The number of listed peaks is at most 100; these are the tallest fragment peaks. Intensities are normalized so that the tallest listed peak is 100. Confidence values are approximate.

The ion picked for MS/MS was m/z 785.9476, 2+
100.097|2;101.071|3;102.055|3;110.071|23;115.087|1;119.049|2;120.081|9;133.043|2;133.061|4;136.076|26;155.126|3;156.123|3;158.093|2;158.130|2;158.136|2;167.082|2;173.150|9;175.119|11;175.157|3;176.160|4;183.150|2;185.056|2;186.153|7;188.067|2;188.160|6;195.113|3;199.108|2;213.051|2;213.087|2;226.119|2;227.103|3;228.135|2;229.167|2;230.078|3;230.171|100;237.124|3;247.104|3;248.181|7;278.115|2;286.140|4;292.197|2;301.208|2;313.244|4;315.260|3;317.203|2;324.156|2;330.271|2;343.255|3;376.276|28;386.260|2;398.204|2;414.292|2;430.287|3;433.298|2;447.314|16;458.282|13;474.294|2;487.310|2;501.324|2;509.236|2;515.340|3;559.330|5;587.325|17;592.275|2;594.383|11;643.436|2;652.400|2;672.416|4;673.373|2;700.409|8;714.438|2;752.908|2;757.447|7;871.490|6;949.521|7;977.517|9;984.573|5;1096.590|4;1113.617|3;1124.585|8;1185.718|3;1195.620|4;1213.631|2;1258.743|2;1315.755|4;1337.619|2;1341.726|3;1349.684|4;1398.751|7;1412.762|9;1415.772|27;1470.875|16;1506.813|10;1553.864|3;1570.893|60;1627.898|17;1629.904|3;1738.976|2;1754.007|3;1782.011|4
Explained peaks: 376.28: y1 +K(+229.16) | 447.31: y2 +A | 594.38: y3 +F | 757.45: y4 +Y | 871.49: y5 +N | 984.57: y6 +L | 1113.62: y7 +E | 458.28: b1 +(+229.16)-K(+100.02) | 587.33: b2 +E | 700.41: b3 +L | 977.52: b5 +NY | 1124.59: b6 +F | 1195.62: b7 +A | 1096.59: y7-17 | 430.29: a1 | 559.33: a2 | 672.42: a3 | 949.52: a5 | 1570.89: prec | 102.06: imm. E | 120.08: imm. F | 136.08: imm. Y | 230.17: tag ion
Plausible peptides:
  (+229.16)-K(+100.02)ELNYFAK(+229.16)	0.90
Modifications: a TMT 6/10/11-plex tag on the N-terminus, succinylation on K1 and a TMT 6/10/11-plex tag on K8
Mass error: -0.1 ppm
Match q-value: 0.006
Taxon: Homo sapiens
Residues the ladder does not order: none

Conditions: This one is from Homo sapiens. Conditions of this sample: strain: iPSC line with NKX2-1 GFP and SFTPC tdTomato reporters; material: iPSC-derived alveolar epithelial type 2 cells; genotype: doxycycline-inducible KRAS G12D in AAVS1; extract: whole proteome; tmt mix: doxycycline vs vehicle. Protein digestion was performed with trypsin. Spectra from Q Exactive HF-X. Note that fragments of known charge are reported as if singly charged.